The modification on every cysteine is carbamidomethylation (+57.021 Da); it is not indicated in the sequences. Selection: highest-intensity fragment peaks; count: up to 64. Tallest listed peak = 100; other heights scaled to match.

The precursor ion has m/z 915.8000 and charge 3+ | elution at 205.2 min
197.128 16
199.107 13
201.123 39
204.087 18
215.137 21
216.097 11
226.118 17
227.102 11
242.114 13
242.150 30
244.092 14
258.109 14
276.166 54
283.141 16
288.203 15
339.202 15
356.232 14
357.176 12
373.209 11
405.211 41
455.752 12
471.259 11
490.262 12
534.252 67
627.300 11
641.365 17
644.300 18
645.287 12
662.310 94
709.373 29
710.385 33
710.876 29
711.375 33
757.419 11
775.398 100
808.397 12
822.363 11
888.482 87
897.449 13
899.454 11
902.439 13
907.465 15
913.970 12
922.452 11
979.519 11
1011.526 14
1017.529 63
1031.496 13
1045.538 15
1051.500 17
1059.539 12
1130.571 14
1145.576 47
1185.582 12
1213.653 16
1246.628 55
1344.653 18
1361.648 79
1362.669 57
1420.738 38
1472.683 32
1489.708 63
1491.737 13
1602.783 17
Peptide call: [Carbamyl]-LAKDVASLSSQLQDTQELLQEETR (confidence 85%); else LAK[Carbamyl]DVASLSSQLQDTQELLQEETR (confidence 10%)
Localization is not certain.
Calculated mass: 2744.3828 Da
Precursor mass error: -1.7 ppm
Share of listed intensity explained: 66%
Bond coverage: 15 of 23
Taxon: Homo sapiens
Ion assignments (best match): 201.123: int. SL; 216.097: int. SQ; 242.150: int. QL; 244.092: int. QD; 258.109: int. QE; 276.166: y2+; 339.202: b3-NH3+; 356.232: b3+; 357.176: int. LQD; 405.211: y3+; 455.752: b9-H2O++; 471.259: b4+; 534.252: y4+; 641.365: b6+; 644.300: y5-H2O+; 645.287: y5-NH3+; 662.310: y5+; 710.385: b7-H2O+; 711.375: b7-NH3+; 775.398: y6+; 888.482: y7+; 1017.529: y8+; 1145.576: y9+; 1246.628: y10+; 1344.653: y11-NH3+; 1361.648: y11+; 1472.683: y12-NH3+; 1489.708: y12+; 1602.783: y13+

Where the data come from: The biological source of the sample is Homo sapiens. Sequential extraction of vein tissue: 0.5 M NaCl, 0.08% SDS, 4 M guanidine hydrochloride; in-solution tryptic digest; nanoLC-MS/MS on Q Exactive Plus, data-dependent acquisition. Experimental condition: material: saphenous vein tissue; clinical group: varicose vein; extract: 4 M guanidine hydrochloride extract. The digest was prepared with trypsin. The technique used to fragment the peptides was HCD.